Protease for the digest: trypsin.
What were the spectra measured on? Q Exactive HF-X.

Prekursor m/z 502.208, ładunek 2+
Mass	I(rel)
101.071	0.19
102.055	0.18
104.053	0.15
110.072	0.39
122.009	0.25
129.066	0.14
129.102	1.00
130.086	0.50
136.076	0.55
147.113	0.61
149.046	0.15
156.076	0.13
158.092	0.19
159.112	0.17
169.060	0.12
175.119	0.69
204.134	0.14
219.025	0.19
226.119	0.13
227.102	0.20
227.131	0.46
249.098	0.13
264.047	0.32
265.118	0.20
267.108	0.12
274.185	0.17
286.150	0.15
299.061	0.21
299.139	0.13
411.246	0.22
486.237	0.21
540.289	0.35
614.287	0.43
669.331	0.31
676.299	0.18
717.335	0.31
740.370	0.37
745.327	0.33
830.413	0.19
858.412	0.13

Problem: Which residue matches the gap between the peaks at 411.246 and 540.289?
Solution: Observed 129.043, residue mass 129.043, matched to glutamate (E).

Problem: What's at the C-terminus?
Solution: R (arginine).

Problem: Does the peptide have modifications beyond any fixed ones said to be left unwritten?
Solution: Yes, the peptide bears methylthio (MMTS) blocking on C1.

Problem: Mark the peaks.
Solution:
175.119	y1 +R
274.185	y2 +V
411.246	y3 +H
540.289	y4 +E
669.331	y5 +E
740.370	y6 +A
264.047	b2 +C(+45.99)N
158.092	y1-NH3
122.009	a1
102.055	Imm-E
110.072	Imm-H

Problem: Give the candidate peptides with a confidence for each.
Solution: C(+45.99)NAEEHVR - confident

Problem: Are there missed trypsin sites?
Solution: No.

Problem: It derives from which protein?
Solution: Lysosome-associated membrane glycoprotein 1 (LAMP1, P11279), residues 338 to 345.

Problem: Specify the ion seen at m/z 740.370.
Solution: m/z 740.370 is labelled y6, which refers to the last 6 residues (AEEHVR), charge 1+.